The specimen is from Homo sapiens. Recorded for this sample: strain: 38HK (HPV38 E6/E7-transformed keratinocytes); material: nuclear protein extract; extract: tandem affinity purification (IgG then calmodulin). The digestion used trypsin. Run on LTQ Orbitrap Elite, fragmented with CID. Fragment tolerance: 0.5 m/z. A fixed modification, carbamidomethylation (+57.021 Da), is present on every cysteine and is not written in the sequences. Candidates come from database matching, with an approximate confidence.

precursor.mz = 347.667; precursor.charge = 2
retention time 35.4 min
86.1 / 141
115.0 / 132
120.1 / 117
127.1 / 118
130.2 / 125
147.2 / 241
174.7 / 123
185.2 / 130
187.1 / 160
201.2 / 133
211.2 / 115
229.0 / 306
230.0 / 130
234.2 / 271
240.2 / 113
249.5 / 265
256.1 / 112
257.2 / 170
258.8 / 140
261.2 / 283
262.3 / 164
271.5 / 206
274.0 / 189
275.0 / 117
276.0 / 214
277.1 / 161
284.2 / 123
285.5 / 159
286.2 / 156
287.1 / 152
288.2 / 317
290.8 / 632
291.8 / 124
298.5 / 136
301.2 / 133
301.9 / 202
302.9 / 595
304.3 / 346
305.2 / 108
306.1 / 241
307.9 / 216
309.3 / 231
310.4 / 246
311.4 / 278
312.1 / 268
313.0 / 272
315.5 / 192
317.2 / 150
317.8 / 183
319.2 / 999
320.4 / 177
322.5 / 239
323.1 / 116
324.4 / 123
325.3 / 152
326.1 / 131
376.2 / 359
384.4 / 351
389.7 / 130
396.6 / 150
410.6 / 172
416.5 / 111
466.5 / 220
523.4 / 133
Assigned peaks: 319.2: y3, 290.8: y5++, 376.2: b4, 229.0: b3, 201.2: a3, 115.0: b2, 120.1: imm F
Potential peptides:
1. GGNFSGR (confidence 60%)
2. other (confidence 40%)
Precursor neutral mass: 693.319 Da